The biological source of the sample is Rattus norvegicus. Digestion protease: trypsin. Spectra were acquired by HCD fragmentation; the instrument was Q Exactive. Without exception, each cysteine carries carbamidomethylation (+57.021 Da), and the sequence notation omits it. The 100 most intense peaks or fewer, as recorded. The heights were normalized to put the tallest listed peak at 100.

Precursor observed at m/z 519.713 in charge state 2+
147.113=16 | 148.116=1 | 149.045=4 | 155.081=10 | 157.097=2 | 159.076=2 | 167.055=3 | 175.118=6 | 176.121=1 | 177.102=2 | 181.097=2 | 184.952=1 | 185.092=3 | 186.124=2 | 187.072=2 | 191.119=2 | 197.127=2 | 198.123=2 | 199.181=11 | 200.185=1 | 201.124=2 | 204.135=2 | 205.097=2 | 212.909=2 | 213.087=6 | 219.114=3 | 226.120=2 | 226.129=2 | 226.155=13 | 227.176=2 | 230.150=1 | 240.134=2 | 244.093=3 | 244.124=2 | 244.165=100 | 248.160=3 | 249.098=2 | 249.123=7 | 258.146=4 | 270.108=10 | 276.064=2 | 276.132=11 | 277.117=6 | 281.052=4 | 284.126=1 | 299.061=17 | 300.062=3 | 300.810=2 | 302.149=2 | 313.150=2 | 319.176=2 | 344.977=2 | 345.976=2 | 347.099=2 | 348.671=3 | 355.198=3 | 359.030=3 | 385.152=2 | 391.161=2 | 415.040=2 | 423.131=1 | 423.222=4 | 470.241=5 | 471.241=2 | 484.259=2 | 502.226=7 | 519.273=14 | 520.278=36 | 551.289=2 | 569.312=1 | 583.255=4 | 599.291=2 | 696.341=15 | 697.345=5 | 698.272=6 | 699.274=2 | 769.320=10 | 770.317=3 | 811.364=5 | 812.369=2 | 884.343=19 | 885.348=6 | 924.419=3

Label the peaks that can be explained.
147.113 (y1 +K), 423.222 (y3 +FE), 583.255 (y4 +C), 698.272 (y5 +D), 769.320 (y6 +A), 884.343 (y7 +D), 155.081 (b2 +GP), 270.108 (b3 +D), 258.146 (y2-H2O), 284.126 (internal PDA), 347.099 (internal ADC), 423.131 (internal DCF), 148.116 (y1 iso1), 699.274 (y5 iso1), 770.317 (y6 iso1), 885.348 (y7 iso1)

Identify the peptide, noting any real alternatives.
GPDADCFEK
Conf.: confident
Next best: none in contention